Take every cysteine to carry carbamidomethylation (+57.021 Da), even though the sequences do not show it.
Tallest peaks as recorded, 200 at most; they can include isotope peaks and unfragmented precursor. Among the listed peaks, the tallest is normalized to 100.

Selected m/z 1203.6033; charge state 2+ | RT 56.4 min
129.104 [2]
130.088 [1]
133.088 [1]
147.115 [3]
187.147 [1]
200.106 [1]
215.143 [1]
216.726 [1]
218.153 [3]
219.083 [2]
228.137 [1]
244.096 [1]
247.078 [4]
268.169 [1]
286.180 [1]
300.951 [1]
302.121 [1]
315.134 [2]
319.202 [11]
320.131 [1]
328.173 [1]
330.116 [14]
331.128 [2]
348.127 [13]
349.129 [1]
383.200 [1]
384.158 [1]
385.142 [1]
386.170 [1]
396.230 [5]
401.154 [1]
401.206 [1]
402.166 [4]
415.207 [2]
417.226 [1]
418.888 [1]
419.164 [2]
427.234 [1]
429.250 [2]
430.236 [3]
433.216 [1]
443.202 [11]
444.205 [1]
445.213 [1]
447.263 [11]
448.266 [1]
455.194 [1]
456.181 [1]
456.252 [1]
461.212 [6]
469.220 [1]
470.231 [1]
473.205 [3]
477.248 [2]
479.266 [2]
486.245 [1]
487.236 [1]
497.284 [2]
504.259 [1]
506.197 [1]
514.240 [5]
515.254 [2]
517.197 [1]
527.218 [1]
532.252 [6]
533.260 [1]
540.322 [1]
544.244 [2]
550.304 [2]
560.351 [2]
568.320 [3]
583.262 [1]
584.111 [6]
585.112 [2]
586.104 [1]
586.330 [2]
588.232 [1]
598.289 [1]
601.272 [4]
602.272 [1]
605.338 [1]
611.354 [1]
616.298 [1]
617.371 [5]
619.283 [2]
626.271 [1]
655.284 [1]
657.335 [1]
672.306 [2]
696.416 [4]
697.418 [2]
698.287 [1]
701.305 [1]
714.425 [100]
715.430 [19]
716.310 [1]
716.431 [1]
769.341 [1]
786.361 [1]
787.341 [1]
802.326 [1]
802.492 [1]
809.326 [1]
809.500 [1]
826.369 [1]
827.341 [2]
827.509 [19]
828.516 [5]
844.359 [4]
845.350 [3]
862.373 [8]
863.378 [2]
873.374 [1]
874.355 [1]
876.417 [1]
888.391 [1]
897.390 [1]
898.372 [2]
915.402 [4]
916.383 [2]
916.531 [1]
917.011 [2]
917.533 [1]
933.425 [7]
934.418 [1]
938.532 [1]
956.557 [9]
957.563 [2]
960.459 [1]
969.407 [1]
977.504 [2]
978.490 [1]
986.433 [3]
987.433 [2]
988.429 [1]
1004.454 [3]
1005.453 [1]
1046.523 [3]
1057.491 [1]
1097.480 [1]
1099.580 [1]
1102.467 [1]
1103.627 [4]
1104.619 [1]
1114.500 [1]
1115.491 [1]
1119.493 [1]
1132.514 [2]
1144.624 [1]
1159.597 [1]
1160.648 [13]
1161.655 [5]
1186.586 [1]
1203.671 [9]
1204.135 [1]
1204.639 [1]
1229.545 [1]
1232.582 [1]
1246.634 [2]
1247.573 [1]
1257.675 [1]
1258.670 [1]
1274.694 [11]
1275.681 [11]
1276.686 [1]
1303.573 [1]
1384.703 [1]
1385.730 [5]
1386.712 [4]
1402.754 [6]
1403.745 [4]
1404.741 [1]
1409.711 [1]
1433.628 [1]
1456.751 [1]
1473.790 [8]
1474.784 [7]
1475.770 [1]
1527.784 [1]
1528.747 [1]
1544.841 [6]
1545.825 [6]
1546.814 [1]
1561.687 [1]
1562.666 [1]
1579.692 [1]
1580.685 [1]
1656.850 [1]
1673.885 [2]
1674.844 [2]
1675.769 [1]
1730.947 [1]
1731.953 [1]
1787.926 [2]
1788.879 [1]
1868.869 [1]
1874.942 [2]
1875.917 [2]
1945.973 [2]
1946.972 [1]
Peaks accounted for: 147.115: y1 +K, 218.153: y2 +A, 319.202: y3 +T, 447.263: y4 +Q, 560.351: y5 +L, 617.371: y6 +G, 714.425: y7 +P, 827.509: y8 +L, 956.557: y9 +E, 1103.627: y10 +F, 1160.648: y11 +G, 1274.694: y12 +N, 1402.754: y13 +Q, 1473.790: y14 +A, 1544.841: y15 +A, 1673.885: y16 +E, 1787.926: y17 +N, 1874.942: y18 +S, 247.078: b2 +DM, 348.127: b3 +T, 461.212: b4 +I, 532.252: b5 +A, 619.283: b6 +S, 862.373: b8 +NE, 1004.454: b10 +AA, 1132.514: b11 +Q, 1303.573: b13 +NG, 1579.692: b15 +FE, 129.104: y1-H2O, 130.088: y1-NH3, 429.250: y4-H2O, 430.236: y4-NH3, 696.416: y7-H2O, 809.500: y8-H2O, 1257.675: y12-NH3, 1385.730: y13-NH3, 1656.850: y16-NH3, 330.116: b3-H2O, 443.202: b4-H2O, 514.240: b5-H2O, 601.272: b6-H2O, 844.359: b8-H2O, 845.350: b8-NH3, 915.402: b9-H2O, 916.383: b9-NH3, 986.433: b10-H2O, 1114.500: b11-H2O, 1115.491: b11-NH3, 1433.628: b14-NH3, 1561.687: b15-H2O, 1562.666: b15-NH3, 219.083: a2, 320.131: a3, 433.216: a4, 504.259: a5, 187.147: internal TI-CO, 200.106: internal AQ, 215.143: internal TI, 244.096: internal NE, 268.169: internal LPG, 286.180: internal TIA, 315.134: internal NEA, 331.128: internal SNE, 386.170: internal NEAA, 396.230: internal PGLQ, 402.166: internal ASNE, 417.226: internal MTIA, 568.320: internal PGLQTA, 349.129: b3 iso1, 444.205: b4-H2O iso1, 445.213: b4-H2O iso2, 448.266: y4 iso1, 533.260: b5 iso1, 602.272: b6-H2O iso1, 697.418: y7-H2O iso1, 715.430: y7 iso1, 716.431: y7 iso2, 828.516: y8 iso1, 863.378: b8 iso1, 957.563: y9 iso1, 987.433: b10-H2O iso1, 988.429: b10-H2O iso2, 1005.453: b10 iso1, 1161.655: y11 iso1, 1258.670: y12-NH3 iso1, 1474.784: y14 iso1, 1580.685: b15 iso1
Leading candidate: DMTIASNEAAQNGFELPGLQTAK
Confidence in the match: 0.99
Molecular formula: C102H164N28O37S
Monoisotopic mass: 2405.1533 Da
Mass error: +16.1 ppm
From protein: Beta-hydroxyacid dehydrogenase (Acts on 3-hydroxypropionate with NADP) (ohaC, A0A1D2LZN7)
Location: 240-262
Taxon: Brochothrix thermosphacta
Order not fixed by the main ion series: D1-M2
Likely also present: GVAQALADSDAYSIIGGGDSAAAAEK [z=2] - 228.137: b3, 427.234: b5, 540.322: b6, 876.417: y10, 1046.523: y12, 1409.711: y15, 1868.869: y20

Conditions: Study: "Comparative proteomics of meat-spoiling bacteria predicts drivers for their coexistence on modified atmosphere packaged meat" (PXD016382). The sample: material: bacterial cells; medium: meat simulation medium; time: exponential growth phase. enzyme=trypsin. Mass spectrometer Q Exactive HF-X, fragmentation HCD.